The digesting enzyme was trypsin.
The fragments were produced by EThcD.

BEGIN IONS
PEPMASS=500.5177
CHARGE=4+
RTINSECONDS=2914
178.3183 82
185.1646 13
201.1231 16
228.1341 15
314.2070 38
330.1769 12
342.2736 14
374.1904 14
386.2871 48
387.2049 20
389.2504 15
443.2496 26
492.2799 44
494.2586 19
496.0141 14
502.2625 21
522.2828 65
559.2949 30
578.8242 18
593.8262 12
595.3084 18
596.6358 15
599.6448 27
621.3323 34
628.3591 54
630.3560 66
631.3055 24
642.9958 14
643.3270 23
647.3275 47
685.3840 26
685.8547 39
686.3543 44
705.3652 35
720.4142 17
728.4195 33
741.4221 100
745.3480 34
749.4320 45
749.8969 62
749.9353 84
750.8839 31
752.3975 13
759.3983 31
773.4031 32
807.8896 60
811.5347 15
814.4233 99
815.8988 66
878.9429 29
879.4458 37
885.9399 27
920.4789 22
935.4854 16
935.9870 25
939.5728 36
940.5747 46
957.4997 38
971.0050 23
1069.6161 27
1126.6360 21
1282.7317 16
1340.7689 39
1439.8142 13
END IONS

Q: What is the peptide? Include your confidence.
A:
* LVRDEEAGRLVNEEELK (prob. 0.99)

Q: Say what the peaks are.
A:
814.42 → c14++
815.90 → y14++
630.36 → c5
522.28 → c9++
749.90 → c13++
807.89 → z14++
628.36 → c11++
386.29 → c3
647.33 → y5
686.35 → z12++ isotope
685.85 → z12++
957.50 → z8
879.45 → c15++ isotope
621.33 → z11++
745.35 → z6
759.40 → c6
878.94 → c15++
885.94 → z15++
685.38 → c12++
935.99 → c16++ isotope
631.31 → z5
502.26 → z4
578.82 → c10++
935.49 → c16++
496.01 → precursor-H2O++++
185.16 → a2
593.83 → y10++

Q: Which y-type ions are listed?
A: y5, y10 and y14.

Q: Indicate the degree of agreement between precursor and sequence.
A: Theory gives m/z 500.5168; the error is then +1.8 ppm.